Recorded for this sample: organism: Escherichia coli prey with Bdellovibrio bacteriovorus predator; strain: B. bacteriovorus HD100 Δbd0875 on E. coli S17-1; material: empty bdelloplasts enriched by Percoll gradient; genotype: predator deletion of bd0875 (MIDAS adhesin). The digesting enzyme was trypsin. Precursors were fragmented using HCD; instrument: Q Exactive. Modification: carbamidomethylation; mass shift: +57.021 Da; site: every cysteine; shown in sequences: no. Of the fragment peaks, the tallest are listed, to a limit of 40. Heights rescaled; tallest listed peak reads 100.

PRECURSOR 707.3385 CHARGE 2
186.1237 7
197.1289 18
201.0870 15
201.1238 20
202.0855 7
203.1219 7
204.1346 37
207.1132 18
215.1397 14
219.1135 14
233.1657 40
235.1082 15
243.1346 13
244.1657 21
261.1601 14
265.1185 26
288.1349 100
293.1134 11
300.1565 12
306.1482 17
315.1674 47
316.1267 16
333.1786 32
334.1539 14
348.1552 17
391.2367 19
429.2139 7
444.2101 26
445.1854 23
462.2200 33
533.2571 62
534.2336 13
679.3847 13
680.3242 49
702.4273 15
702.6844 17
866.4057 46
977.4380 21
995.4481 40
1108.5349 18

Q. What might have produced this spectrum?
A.
1. ASFIEWFAEEGK (prob. 99%)

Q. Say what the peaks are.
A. [(186.12, "y2-H2O"), (201.09, "int AE"), (204.13, "y2"), (207.11, "int SF-CO"), (215.14, "int IE-CO"), (219.11, "int FA"), (233.17, "int FI-CO"), (235.11, "int SF"), (243.13, "int IE"), (261.16, "int FI"), (288.13, "b3-H2O"), (306.15, "b3"), (315.17, "y3-H2O"), (333.18, "y3"), (334.15, "int WF"), (348.16, "int FAE"), (429.21, "int IEW"), (444.21, "y4-H2O"), (462.22, "y4"), (533.26, "y5"), (534.23, "int EWFA"), (680.32, "y6"), (866.41, "y7"), (977.44, "y8-H2O"), (995.45, "y8"), (1108.53, "y9")]